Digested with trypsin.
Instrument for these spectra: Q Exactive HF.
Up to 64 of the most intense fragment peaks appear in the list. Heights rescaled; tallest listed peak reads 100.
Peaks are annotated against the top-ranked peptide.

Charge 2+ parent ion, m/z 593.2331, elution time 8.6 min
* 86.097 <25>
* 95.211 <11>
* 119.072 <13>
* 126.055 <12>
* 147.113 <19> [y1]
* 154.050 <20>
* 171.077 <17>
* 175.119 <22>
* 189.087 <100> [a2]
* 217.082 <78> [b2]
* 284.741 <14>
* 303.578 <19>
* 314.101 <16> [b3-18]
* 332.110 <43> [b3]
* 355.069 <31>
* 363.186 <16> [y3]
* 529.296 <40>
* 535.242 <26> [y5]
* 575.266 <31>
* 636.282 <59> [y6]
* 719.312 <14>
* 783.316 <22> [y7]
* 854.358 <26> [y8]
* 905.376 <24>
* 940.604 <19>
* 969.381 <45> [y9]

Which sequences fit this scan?
SEDAM[Oxidation]TGDTDK
ID confidence: confident, 99%
Alternatives: none close

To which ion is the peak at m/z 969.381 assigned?
It is y9 at m/z 969.381: the last 9 residues (DAMTGDTDK), charge 1+.

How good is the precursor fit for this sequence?
The calculated m/z equals 593.2324; accordingly, the error equals +1.1 ppm.